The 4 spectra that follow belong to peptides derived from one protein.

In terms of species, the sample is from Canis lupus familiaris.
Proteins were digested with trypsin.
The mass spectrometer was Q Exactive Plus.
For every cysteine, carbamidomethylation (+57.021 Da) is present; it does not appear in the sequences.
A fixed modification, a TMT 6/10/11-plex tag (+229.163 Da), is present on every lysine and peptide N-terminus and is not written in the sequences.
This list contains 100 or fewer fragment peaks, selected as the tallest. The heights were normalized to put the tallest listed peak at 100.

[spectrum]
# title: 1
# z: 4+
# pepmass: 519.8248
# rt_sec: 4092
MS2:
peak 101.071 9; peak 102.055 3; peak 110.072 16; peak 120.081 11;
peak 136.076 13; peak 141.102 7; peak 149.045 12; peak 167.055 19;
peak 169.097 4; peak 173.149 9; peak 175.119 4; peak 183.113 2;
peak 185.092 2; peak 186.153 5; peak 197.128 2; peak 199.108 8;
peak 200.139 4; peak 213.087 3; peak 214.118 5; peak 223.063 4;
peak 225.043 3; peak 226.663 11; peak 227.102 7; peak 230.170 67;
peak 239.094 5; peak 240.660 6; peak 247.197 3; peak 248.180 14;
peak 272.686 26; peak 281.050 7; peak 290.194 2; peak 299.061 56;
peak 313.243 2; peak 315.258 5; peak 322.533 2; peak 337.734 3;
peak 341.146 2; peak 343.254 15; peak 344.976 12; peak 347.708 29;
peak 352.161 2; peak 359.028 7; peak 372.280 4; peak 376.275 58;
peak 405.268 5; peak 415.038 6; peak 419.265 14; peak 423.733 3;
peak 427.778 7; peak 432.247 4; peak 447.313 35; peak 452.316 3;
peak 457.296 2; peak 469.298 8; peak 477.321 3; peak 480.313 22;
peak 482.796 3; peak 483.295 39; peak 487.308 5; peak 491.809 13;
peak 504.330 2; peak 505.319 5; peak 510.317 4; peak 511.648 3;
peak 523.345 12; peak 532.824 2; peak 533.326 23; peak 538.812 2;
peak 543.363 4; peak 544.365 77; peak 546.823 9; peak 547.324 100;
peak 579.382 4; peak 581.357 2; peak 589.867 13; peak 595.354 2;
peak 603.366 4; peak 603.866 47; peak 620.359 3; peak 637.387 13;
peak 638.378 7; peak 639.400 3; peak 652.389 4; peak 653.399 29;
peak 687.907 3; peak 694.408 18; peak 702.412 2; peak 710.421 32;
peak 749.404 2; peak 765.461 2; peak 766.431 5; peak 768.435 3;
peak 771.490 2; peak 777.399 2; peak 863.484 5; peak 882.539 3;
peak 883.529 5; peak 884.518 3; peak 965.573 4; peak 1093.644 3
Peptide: KSYQQIVNIPAK
Assignment confidence: 99%
Matched peaks: imm Q (101.07); imm Y (136.08); internal-PA-CO (141.10); internal-PA (169.10); internal-VN (214.12); cleaved tag (230.17); y3^2+ (272.69); b2^2+ (337.73); y1 (376.28); b3^2+ (419.27); y2 (447.31); b4^2+ (483.30); b5-NH3^2+ (538.81); y3 (544.37); b5^2+ (547.32); b6-NH3^2+ (595.35); b6^2+ (603.87); b7^2+ (653.40); b8^2+ (710.42); y5 (771.49); b4 (965.57); b5 (1093.64)
Likely interfering peptide: LHVDPENFK (3+, m/z 519.63): b2 (480.31); y2 (523.35); b3 (579.38); y3 (637.39); b4 (694.41); y4 (766.43); y5 (863.48)

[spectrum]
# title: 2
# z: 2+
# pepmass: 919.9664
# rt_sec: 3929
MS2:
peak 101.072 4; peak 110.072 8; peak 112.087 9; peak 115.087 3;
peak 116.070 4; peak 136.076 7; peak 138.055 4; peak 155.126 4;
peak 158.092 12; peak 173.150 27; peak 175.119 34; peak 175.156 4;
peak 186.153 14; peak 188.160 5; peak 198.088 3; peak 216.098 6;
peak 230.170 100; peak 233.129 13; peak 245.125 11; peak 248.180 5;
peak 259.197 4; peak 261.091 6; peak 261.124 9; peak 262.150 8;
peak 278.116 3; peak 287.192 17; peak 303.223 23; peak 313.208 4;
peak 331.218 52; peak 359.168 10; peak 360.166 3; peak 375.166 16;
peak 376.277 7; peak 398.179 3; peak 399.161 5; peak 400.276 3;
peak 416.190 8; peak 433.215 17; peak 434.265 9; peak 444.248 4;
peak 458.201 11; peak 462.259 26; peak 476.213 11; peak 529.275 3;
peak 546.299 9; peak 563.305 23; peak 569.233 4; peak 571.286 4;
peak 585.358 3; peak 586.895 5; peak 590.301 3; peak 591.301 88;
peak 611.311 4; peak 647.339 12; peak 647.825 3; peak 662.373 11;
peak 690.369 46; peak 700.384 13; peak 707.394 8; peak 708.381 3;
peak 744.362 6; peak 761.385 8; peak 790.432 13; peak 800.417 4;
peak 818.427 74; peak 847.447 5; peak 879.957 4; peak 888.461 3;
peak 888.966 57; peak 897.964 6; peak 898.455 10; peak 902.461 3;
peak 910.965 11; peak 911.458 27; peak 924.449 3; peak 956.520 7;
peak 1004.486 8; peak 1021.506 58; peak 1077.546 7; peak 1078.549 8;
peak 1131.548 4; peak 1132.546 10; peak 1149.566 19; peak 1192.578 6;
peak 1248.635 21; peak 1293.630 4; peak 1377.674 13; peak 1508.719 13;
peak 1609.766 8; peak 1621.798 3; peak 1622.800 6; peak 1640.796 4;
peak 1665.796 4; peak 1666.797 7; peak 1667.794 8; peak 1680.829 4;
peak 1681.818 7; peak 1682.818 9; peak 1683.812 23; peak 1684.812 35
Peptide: TMEVQPYNTIGNSR
Assignment confidence: 99%
Matched peaks: imm Q (101.07); imm R-NH3 (112.09); imm Y (136.08); y1-NH3 (158.09); y1 (175.12); internal-NT-H2O (198.09); internal-NT (216.10); cleaved tag (230.17); internal-PY-CO (233.13); y2-NH3 (245.13); internal-ME (261.09); internal-PY (261.12); y2 (262.15); internal-YN (278.12); a1 (303.22); b1 (331.22); y3-NH3 (359.17); internal-PYN (375.17); y4-NH3 (416.19); y4 (433.22); a2 (434.27); b2-H2O (444.25); b2 (462.26); internal-PYNT (476.21); y5-NH3 (529.28); y5 (546.30); a3 (563.31); b3 (591.30); a4 (662.37); b4 (690.37); y7-NH3 (744.36); y7 (761.39); a5 (790.43); b5-H2O (800.42); b5 (818.43); b6-NH3 (898.46); p-H2O^2+ (910.97); p-NH3^2+ (911.46); y8 (924.45); y9-NH3 (1004.49); y9 (1021.51); b7 (1078.55); y10-H2O (1131.55); y10-NH3 (1132.55); y10 (1149.57); b8 (1192.58); y11 (1248.64); b9 (1293.63); y12 (1377.67); y13 (1508.72)

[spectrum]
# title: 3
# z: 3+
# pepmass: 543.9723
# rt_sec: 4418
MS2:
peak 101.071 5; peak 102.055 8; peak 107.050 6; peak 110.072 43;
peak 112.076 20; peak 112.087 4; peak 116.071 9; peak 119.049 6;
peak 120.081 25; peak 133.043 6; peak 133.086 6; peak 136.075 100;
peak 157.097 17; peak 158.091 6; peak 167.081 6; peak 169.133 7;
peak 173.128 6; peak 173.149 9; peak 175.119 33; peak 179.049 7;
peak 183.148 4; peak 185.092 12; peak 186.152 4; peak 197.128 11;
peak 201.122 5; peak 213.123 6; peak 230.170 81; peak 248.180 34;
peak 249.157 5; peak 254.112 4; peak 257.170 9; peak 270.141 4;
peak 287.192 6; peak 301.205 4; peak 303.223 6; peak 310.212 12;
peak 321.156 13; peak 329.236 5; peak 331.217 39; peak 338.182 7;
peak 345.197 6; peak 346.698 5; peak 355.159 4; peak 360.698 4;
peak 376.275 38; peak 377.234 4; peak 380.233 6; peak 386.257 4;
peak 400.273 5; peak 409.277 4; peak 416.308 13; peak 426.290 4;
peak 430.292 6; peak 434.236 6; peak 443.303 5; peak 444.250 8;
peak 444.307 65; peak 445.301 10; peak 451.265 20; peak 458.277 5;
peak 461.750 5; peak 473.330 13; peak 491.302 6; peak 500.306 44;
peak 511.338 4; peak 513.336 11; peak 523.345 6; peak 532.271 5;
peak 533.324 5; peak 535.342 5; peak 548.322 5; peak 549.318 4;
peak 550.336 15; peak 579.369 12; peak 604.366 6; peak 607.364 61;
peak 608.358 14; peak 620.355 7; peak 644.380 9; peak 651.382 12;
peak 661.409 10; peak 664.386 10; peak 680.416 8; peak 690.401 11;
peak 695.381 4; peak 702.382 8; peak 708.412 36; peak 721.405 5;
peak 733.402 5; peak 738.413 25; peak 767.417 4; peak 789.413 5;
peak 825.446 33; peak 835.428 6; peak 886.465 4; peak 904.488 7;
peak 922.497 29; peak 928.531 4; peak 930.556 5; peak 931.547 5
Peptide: TIYTPSSTVLYR
Assignment confidence: 99%
Matched peaks: imm R-NH3 (112.09); imm Y (136.08); internal-PS-CO (157.10); y1-NH3 (158.09); internal-PS-H2O (167.08); internal-TV-CO (173.13); y1 (175.12); internal-PS (185.09); internal-TV (201.12); cleaved tag (230.17); a1 (303.22); y2-NH3 (321.16); b1 (331.22); y2 (338.18); a2 (416.31); b2-H2O (426.29); y3-NH3 (434.24); y3 (451.27); y8^2+ (461.75); y4 (550.34); a3 (579.37); b3 (607.36); y5 (651.38); a4 (680.42); b4-H2O (690.40); b4 (708.41); y6 (738.41); y7 (825.45); y8-H2O (904.49); y8 (922.50)

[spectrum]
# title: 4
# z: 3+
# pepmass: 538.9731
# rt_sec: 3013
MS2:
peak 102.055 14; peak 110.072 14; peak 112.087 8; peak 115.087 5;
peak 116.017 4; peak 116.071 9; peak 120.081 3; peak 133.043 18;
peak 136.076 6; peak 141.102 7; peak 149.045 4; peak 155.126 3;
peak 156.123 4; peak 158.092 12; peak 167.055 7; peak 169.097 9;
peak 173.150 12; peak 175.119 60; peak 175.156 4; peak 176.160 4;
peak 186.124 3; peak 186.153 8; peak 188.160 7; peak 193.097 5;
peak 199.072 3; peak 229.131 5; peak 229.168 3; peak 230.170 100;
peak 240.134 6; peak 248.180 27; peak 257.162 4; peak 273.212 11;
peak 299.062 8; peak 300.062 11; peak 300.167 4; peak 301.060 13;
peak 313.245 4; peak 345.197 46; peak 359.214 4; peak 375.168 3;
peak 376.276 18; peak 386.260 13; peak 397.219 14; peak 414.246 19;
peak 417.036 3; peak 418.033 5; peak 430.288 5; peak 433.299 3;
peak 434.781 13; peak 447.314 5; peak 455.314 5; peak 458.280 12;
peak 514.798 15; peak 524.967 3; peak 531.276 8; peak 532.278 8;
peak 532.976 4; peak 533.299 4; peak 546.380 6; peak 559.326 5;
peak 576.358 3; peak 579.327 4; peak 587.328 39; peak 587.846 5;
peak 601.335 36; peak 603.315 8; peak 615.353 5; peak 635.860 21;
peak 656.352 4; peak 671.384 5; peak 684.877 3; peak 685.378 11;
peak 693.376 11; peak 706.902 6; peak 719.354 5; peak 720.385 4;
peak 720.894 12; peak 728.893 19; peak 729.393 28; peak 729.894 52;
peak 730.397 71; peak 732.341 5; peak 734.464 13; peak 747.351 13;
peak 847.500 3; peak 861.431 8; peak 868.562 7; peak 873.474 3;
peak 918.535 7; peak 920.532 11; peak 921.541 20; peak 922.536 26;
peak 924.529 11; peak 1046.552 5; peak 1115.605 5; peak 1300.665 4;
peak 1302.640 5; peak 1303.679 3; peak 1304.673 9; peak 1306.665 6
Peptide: DLECPKPAAR
Assignment confidence: 99%
Matched peaks: imm E (102.06); imm R-NH3 (112.09); imm C(cam) (133.04); y1-NH3 (158.09); y1 (175.12); y2-NH3 (229.13); cleaved tag (230.17); internal-PAA (240.13); y3-NH3 (300.17); b1 (345.20); y5^2+ (386.26); y4-NH3 (397.22); y4 (414.25); a2 (430.29); y6^2+ (434.78); b2 (458.28); y7^2+ (514.80); p-H2O^3+ (532.98); p-NH3^3+ (533.30); a3 (559.33); y8^2+ (579.33); b3 (587.33); b6^2+ (601.34); y9^2+ (635.86); b8^2+ (685.38); a4 (719.35); b9^2+ (720.89); b4 (747.35); y6 (868.56)

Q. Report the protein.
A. Complement C3 (C3, A0A8C0NYP3).